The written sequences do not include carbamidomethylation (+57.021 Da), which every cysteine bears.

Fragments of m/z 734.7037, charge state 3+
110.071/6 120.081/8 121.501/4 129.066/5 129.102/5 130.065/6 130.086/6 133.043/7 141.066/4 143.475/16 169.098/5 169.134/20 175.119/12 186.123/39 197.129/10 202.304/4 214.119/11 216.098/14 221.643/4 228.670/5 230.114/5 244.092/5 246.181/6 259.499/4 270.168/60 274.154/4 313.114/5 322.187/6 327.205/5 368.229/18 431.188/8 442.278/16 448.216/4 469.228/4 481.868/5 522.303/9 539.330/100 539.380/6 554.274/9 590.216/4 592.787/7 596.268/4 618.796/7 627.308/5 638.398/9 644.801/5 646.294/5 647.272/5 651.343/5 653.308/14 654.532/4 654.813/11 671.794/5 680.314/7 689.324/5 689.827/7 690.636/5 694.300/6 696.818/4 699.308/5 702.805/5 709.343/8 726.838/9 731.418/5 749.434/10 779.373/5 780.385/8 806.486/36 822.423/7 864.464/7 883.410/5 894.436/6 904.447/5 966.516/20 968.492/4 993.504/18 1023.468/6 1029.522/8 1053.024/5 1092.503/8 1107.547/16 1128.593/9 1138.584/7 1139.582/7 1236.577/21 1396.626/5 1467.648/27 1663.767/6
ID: NVIAHTLDENECAPVPPAVR (almost certain, 99%)
Chemical formula: C94H152N28O31S; Calculated monoisotopic mass: 2201.0899 Da; Precursor error: -0.3 ppm; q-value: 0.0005; Precursor neutral mass: 2201.089 Da; Order not fixed by the main ion series: N1-V2, A4-L7, P17-V19
Identified fragments: y1 = 175.119, y4 = 442.278, y4^2 = 221.643, y5 = 539.330, y5^2 = 270.168, y6 = 638.398, y7^2 = 368.229, y8 = 806.486, y9 = 966.516, b2 = 214.119, b3 = 327.205, b7 = 749.434, b8 = 864.464, b9 = 993.504, b10 = 1107.547, b10^2 = 554.274, b11 = 1236.577, b11^2 = 618.796, b12 = 1396.626, b13 = 1467.648, b15 = 1663.767, y5-17 = 522.303, y16-17^2 = 894.436, b7-18 = 731.418, a2 = 186.123, AP internal = 169.098, PV-28 internal = 169.134, PV internal = 197.129, EN-28 internal = 216.098, EN internal = 244.092, IAH internal = 322.187, imm H = 110.071, imm C(cam) = 133.043

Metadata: Digest: trypsin. The experiment used Orbitrap Ascend as its mass spectrometer.